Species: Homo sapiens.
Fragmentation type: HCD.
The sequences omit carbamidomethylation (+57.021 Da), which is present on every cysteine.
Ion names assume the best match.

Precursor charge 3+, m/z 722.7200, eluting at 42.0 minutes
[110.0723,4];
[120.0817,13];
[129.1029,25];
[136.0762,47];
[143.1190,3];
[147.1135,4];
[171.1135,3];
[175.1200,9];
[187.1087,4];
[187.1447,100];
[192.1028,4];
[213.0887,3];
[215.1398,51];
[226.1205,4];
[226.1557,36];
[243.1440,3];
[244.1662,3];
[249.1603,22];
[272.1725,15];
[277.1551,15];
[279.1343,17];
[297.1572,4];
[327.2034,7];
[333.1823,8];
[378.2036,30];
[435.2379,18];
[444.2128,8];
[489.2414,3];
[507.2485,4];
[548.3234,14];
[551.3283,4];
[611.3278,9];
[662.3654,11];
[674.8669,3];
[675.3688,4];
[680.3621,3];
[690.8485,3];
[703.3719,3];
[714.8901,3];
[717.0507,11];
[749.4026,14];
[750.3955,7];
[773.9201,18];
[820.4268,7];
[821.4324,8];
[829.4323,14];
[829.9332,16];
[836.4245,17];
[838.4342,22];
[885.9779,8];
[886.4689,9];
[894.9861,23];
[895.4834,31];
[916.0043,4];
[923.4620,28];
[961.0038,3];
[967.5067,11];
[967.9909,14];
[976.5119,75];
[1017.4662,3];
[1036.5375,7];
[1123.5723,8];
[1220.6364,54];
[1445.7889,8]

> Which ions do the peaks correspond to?
ion	m/z
a2	187.14
y17^2	976.51
y11	1220.64
b2	215.14
imm. Y	136.08
internal-PK	226.16
y16^2 M+1	895.48
b3	378.20
y8	923.46
y16^2	894.99
internal-LY-CO	249.16
y15^2	838.43
y3	435.24
y14^2	773.92
y7	836.42
y15-NH3^2	829.93
y2	272.17
internal-LY	277.16
y17-NH3^2	967.99
y4	548.32
y15-H2O^2	829.43
y6	749.40
y5	662.37
y17-H2O^2	967.51
prec-NH3^3	717.05
y16-NH3^2	886.47
y1	175.12
y10	1123.57
y16-H2O^2	885.98
y13	1445.79
internal-TPK	327.20
y9	1036.54
y12^2 M+1	675.37
internal-YLET	507.25
b6-H2O	703.37
y13-NH3^2	714.89
y12^2	674.87

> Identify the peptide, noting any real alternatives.
TLYLETPKPSISSSNLYPR 99%